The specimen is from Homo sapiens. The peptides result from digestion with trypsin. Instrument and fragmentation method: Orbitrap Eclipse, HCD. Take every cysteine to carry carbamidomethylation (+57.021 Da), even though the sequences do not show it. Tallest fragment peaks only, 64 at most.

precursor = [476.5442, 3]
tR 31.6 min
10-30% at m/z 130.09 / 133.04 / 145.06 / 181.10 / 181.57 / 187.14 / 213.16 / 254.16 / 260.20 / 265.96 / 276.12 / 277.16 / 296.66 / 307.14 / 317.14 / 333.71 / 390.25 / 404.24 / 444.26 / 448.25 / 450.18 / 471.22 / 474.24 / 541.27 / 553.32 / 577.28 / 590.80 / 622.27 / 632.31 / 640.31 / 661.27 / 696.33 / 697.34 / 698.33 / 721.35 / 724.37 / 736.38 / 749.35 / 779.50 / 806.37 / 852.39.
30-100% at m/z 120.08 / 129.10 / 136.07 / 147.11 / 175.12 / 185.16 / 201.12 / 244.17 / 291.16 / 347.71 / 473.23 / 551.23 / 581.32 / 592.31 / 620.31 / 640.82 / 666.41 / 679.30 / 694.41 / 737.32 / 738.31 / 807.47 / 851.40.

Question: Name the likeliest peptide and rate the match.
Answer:
1) CRVGFEGATCDR | 99%

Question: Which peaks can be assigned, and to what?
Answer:
175.12: y1
450.18: y3
551.23: y4
276.12: y4^2
622.27: y5
679.30: y6
317.14: b2
473.23: b4
620.31: b5
749.35: b6
806.37: b7
661.27: y6-H2O
133.04: a1
592.31: a5
721.35: a6
120.08: imm. F

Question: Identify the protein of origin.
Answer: Laminin subunit alpha-5 (LAMA5, O15230), residues 562 to 573.